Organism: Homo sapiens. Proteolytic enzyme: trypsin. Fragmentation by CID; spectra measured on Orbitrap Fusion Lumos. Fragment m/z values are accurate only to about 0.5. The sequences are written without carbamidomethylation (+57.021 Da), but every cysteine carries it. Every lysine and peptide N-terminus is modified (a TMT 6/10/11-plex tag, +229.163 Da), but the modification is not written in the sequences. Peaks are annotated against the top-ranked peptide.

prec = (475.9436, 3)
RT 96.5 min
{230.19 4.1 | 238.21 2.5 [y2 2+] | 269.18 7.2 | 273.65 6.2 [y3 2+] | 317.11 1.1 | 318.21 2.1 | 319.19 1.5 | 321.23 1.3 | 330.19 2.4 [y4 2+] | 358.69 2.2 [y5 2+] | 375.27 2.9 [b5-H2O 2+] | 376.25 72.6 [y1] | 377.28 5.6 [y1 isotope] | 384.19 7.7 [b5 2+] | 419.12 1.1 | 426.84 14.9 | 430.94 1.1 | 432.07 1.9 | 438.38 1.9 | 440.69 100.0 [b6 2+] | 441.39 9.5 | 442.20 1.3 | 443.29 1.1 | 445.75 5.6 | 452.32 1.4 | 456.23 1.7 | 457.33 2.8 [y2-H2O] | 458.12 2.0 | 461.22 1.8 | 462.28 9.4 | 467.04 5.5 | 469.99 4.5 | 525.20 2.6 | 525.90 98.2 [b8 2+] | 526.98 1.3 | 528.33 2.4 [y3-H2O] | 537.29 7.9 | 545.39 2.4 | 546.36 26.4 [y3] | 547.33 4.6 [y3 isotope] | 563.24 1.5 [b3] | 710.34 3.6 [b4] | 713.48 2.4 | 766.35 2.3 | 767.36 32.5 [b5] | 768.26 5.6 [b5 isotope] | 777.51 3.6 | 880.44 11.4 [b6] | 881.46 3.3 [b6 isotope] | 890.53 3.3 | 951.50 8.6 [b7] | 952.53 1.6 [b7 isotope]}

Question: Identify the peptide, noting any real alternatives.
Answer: DSMFGIAVK, very strong, 99%

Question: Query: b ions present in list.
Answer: b3, b4, b5, b6, b7 and b8.

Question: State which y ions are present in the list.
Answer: y1, y2, y3, y4 and y5.

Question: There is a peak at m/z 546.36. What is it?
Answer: The peak at m/z 546.36 is the ion y3, which here means the last 3 residues (AVK), charge 1+.